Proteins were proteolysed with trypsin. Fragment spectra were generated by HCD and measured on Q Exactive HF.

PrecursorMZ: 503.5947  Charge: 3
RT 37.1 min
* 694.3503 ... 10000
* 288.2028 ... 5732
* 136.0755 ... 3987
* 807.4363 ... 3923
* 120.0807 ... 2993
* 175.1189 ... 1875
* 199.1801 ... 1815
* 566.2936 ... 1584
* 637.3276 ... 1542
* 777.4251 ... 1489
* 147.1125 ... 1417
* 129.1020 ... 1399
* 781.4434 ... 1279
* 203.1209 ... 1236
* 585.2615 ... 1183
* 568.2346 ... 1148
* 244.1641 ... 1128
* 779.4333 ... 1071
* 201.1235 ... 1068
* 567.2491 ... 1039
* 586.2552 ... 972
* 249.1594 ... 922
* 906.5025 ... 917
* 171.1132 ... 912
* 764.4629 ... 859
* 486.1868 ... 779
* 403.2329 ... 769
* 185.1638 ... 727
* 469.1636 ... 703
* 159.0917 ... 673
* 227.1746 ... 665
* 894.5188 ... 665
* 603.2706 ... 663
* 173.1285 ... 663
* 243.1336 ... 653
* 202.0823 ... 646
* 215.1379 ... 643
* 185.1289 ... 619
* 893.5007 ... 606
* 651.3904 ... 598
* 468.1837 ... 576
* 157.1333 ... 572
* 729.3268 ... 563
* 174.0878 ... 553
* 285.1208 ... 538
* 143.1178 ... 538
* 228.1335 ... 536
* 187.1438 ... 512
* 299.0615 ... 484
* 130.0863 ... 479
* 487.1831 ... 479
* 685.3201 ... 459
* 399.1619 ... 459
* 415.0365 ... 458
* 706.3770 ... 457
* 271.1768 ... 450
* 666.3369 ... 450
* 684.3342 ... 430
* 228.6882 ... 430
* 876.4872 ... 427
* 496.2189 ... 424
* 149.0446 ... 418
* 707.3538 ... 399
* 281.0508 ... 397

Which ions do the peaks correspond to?
imm. Y 136.0755; LG-CO internal 143.1178; LG internal 171.1132; a2 174.0878; y1 175.1189; b2 202.0823; y2-NH3 271.1768; y2 288.2028; b5-H2O 399.1619; y3 403.2329; b6-NH3 487.1831; y4 566.2936; b7-H2O 585.2615; b7 603.2706; y5 637.3276; b8-H2O 684.3342; b8-NH3 685.3201; y6 694.3503; y7 807.4363; y8 906.5025

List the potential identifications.
1. NSGSASVVLGAYDLR 99%

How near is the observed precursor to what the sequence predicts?
Expected m/z 503.5950; deviation -0.5 ppm.

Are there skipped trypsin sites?
Zero missed sites.

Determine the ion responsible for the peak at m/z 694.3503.
m/z 694.3503 is due to y6, that is, the last 6 residues (GAYDLR), charge 1+.

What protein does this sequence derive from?
Azurocidin (AZU1, P80015), residues 73 to 87 (shared; other genes: 3).